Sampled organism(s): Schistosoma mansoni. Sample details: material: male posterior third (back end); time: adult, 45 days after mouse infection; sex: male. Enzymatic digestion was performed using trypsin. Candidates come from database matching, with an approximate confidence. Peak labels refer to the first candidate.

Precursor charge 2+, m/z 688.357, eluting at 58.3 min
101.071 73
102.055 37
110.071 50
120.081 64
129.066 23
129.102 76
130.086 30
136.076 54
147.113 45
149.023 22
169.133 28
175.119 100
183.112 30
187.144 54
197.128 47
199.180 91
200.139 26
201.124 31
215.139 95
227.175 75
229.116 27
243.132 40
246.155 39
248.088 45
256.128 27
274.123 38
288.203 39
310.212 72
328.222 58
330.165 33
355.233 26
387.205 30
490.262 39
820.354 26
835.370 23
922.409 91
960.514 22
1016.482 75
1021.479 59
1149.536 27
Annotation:
101.071	imm(Q)
102.055	imm(E)
175.119	y1
199.180	a2
227.175	b2
355.233	b3
490.262	y4
835.370	y7
922.409	y8
1021.479	y9
1149.536	y10
Sequences that fit:
* LIQVSTEDSEVR (very high)
Chemical formula: C57H98N16O23 | Calculated monoisotopic mass: 1374.6991 Da | Intensity explained: 34% | Bond coverage: 6 of 11 | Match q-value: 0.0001 | Protein match: WD_REPEATS_REGION domain-containing protein (A0A5K4F0N4) | Residues: 49-60 | Organism: Schistosoma mansoni | Observed mass: 1374.699 Da